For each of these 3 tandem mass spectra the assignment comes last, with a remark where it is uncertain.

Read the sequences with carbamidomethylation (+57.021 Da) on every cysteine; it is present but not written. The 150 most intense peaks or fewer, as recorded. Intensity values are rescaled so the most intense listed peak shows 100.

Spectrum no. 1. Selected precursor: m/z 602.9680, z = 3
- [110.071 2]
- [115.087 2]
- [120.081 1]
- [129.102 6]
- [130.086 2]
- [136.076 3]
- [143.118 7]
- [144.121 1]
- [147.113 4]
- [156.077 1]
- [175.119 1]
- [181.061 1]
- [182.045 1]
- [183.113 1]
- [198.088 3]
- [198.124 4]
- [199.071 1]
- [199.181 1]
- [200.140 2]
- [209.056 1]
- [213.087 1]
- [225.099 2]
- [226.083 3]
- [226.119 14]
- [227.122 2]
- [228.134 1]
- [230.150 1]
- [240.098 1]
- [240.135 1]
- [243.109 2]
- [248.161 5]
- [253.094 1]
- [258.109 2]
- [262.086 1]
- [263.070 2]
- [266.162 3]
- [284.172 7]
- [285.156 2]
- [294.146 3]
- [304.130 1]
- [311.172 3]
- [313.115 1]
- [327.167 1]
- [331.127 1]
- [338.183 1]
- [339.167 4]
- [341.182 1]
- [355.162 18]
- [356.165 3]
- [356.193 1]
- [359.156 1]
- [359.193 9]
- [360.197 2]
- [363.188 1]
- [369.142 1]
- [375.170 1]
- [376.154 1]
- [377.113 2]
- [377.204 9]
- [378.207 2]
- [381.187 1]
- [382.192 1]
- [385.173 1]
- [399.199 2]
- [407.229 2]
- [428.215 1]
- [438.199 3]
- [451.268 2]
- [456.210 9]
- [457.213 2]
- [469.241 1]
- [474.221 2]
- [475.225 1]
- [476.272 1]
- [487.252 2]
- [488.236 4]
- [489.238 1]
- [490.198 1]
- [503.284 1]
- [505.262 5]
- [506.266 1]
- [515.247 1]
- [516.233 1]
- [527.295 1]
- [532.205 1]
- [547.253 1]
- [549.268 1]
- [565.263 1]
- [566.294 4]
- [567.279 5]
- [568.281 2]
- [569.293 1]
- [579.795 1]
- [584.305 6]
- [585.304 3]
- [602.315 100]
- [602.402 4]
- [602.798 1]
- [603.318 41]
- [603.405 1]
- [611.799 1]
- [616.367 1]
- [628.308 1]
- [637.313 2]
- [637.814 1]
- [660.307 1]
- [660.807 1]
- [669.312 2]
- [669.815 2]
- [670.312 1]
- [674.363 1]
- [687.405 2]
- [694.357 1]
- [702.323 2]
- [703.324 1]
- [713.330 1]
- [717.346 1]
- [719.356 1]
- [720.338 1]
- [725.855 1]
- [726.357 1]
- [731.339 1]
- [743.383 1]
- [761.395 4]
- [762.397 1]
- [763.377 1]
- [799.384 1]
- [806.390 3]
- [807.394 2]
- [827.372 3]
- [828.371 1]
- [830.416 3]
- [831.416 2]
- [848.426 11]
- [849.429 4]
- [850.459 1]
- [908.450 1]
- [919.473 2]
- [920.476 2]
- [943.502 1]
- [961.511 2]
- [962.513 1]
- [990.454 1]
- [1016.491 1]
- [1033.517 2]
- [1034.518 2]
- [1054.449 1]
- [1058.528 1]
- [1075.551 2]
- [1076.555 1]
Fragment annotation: 147.113 is y1 | 284.172 is y2 | 399.199 is y3 | 527.295 is y4 | 674.363 is y5 | 761.395 is y6 | 848.426 is y7 | 961.511 is y8 | 1075.551 is y9 | 611.799 is y10++ | 669.312 is y11++ | 725.855 is y12++ | 243.109 is b2 | 356.193 is b3 | 584.305 is b5 | 731.339 is b6 | 129.102 is y1-H2O | 130.086 is y1-NH3 | 266.162 is y2-H2O | 381.187 is y3-H2O | 743.383 is y6-H2O | 943.502 is y8-H2O | 1058.528 is y9-NH3 | 579.795 is y10-CH4SO++ | 637.313 is y11-CH4SO++ | 660.307 is y11-H2O++ | 717.346 is y12-NH3++ | 225.099 is b2-H2O | 226.083 is b2-NH3 | 338.183 is b3-H2O | 339.167 is b3-NH3 | 451.268 is b4-H2O | 566.294 is b5-H2O | 567.279 is b5-NH3 | 713.330 is b6-H2O | 827.372 is b7-H2O | 375.170 is internal M[Oxidation]NL | 376.154 is internal LDM[Oxidation] | 377.113 is internal DM[Oxidation]N | 489.238 is internal LLDM[Oxidation] | 490.198 is internal LDM[Oxidation]N | 110.071 is immonium H | 120.081 is immonium F | 568.281 is b5-NH3 M+1 | 569.293 is b5-NH3 M+2 | 585.304 is b5 M+1 | 637.814 is y11-CH4SO++ M+1 | 660.807 is y11-H2O++ M+1 | 669.815 is y11++ M+1 | 670.312 is y11++ M+2 | 726.357 is y12++ M+1 | 762.397 is y6 M+1 | 828.371 is b7-H2O M+1 | 849.429 is y7 M+1 | 962.513 is y8 M+1 | 1076.555 is y9 M+1
Match: QNLLDM[Oxidation]NLSSFKDHK via the M+1 peak
ID confidence: secure, 99%
Alternatives: none
Intensity explained: 27% | Neutral mass: 1805.882 Da (M+1 peak)

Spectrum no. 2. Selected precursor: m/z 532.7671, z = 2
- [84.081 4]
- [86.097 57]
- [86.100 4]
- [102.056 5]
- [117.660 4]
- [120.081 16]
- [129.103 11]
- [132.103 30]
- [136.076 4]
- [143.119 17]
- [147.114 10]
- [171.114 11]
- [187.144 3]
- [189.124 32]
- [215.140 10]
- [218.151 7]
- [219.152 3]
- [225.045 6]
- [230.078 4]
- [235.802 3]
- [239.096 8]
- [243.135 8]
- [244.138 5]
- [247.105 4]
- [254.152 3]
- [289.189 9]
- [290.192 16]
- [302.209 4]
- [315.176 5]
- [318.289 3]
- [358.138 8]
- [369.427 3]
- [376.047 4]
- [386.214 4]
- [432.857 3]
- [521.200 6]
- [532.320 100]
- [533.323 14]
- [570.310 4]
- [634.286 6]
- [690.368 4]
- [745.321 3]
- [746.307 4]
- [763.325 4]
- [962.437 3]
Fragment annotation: 132.103 is y1 | 189.124 is y2 | 302.209 is y3 | 230.078 is b2 | 358.138 is b3 | 521.200 is b4 | 634.286 is b5 | 763.325 is b6 | 171.114 is y2-H2O | 745.321 is b6-H2O | 746.307 is b6-NH3 | 215.140 is internal LE-CO | 243.135 is internal LE | 86.097 is immonium L/I | 102.056 is immonium E | 136.076 is immonium Y
Match: N[Deamidated]NQYLEIGL
ID confidence: uncertain, 50%
Alternatives: NN[Deamidated]QYLEIGL (uncertain, 45%)
Positional isomers that this scan does not fully resolve.
Neutral mass: 1063.520 Da

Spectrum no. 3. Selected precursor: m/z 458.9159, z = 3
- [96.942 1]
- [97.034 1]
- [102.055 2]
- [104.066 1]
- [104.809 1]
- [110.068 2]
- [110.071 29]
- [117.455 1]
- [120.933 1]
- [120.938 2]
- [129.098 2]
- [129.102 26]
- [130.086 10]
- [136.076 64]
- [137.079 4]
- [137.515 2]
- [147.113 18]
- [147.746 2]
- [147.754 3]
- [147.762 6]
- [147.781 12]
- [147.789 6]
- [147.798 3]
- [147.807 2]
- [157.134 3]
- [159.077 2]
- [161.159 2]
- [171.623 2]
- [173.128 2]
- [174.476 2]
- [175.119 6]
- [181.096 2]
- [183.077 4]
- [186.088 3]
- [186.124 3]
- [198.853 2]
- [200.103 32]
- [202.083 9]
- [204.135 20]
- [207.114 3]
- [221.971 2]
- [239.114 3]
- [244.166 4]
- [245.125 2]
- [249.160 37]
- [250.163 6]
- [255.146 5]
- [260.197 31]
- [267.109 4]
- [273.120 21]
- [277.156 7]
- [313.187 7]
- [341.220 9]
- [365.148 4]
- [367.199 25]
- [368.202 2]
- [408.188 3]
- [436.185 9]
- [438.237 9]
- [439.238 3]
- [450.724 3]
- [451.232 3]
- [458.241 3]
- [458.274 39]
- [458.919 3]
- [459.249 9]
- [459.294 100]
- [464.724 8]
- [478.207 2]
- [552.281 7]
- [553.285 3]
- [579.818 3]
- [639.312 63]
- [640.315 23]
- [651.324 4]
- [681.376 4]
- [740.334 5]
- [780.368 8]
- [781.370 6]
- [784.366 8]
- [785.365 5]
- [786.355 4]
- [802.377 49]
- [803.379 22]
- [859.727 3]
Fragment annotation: none made
Match: unassigned
Neutral mass: 1373.726 Da

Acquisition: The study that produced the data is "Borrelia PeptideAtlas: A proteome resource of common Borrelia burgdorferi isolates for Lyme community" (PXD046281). The origin of the sample is Borreliella burgdorferi. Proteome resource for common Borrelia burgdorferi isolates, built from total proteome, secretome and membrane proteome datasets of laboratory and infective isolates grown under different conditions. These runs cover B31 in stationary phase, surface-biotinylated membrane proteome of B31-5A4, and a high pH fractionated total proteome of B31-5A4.